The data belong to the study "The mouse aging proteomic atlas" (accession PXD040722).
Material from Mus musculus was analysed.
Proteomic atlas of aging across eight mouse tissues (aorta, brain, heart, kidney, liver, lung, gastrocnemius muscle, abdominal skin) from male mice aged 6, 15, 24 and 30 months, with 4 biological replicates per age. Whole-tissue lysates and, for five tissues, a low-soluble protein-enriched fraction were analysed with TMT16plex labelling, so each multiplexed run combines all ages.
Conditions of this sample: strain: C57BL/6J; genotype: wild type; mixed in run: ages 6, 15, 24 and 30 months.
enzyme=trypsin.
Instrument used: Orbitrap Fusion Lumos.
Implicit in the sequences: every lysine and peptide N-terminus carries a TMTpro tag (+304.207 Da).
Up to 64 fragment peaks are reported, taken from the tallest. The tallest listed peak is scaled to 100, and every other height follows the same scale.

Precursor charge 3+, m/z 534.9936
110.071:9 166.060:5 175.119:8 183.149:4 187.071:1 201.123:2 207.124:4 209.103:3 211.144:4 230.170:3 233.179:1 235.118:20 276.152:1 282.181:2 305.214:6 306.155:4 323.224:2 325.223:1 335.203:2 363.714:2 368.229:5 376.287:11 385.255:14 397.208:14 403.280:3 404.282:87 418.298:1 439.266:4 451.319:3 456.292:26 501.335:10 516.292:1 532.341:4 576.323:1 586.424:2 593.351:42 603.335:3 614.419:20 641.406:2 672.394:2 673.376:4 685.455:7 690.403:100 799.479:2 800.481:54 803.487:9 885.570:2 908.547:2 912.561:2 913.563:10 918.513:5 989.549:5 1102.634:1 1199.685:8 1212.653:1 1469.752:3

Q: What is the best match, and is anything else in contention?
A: VPLADIPHAPIR (prob. 99%)

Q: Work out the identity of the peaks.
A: 175.119 y1 +R, 385.255 y3 +PI, 456.292 y4 +A, 593.351 y5 +H, 690.403 y6 +P, 803.487 y7 +I, 918.513 y8 +D, 989.549 y9 +A, 1102.634 y10 +L, 1199.685 y11 +P, 404.282 b1 +V, 501.335 b2 +P, 614.419 b3 +L, 685.455 b4 +A, 800.481 b5 +D, 913.563 b6 +I, 368.229 y3-NH3, 439.266 y4-NH3, 576.323 y5-NH3, 673.376 y6-NH3, 376.287 a1, 586.424 a3, 885.570 a6, 183.149 internal-PL-CO, 187.071 internal-AD, 207.124 internal-PH-CO, 209.103 internal-HA, 211.144 internal-PL, 235.118 internal-PH, 282.181 internal-PLA, 306.155 internal-PHA, 397.208 internal-PLAD, 516.292 internal-PHAPI, 110.071 immonium H, 305.214 intact tag

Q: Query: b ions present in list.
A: b1, b2, b3, b4, b5 and b6.